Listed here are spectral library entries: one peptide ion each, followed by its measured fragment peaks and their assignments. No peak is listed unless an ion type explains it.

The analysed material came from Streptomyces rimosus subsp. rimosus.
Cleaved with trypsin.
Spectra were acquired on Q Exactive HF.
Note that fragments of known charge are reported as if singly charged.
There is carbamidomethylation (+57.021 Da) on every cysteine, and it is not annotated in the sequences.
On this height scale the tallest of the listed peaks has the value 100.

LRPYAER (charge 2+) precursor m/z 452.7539
```text
70.066 / 7 = P immonium
86.097 / 10 = L/I immonium
102.056 / 2 = E immonium
112.088 / 4 = R-NH3 immonium
158.093 / 3 = y1-NH3
175.120 / 18 = y1
253.167 / 27 = b2-NH3
261.124 / 1 = y4-NH3 2+
270.193 / 9 = b2
332.162 / 1 = internal PYA
375.200 / 2 = y3
530.311 / 1 = b4
538.263 / 2 = y4
573.353 / 2 = a5
601.349 / 3 = b5
618.293 / 2 = y5-NH3
635.317 / 40 = y5
702.395 / 4 = a6
730.391 / 6 = b6
774.390 / 4 = y6-NH3
791.418 / 2 = y6
904.503 / 100 = p
```
Certainty: high, 99%

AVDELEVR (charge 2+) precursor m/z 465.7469
```text
72.082 / 61 = V immonium
84.045 / 4 = E-H2O immonium
86.097 / 41 = L/I immonium
88.040 / 2 = D immonium
102.056 / 4 = E immonium
112.088 / 3 = R-NH3 immonium
143.118 / 100 = a2
158.093 / 5 = y1-NH3
171.113 / 30 = b2
175.120 / 29 = y1
187.109 / 2 = internal VD-CO
201.124 / 13 = internal EV-CO
211.109 / 2 = internal EV-H2O
215.103 / 3 = internal VD
215.140 / 2 = internal EL-CO
217.083 / 3 = internal DE-CO
229.120 / 2 = internal EV
243.136 / 3 = internal EL
245.078 / 8 = internal DE
257.161 / 4 = y2-NH3
274.188 / 20 = y2
286.139 / 4 = b3
344.149 / 3 = internal VDE
358.160 / 4 = internal DEL
386.207 / 2 = y3-NH3
403.231 / 6 = y3
487.205 / 2 = internal DELE
516.316 / 27 = y4
627.345 / 2 = y5-H2O
645.359 / 14 = y5
742.379 / 1 = y6-H2O
760.386 / 57 = y6
841.445 / 7 = y7-H2O
859.461 / 2 = y7
```
Certainty: high, 99%

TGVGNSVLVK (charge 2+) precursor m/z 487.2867
```text
72.081 / 100 = V immonium
74.061 / 27 = a1
84.082 / 64 = K-NH3 immonium
86.097 / 93 = L/I immonium
129.103 / 57 = y1-H2O
130.087 / 19 = y1-NH3
131.082 / 10 = a2
147.113 / 41 = y1
159.076 / 23 = b2
246.182 / 21 = y2
258.140 / 15 = b3
659.415 / 11 = y6
716.429 / 29 = y7
```
Certainty: high, 99%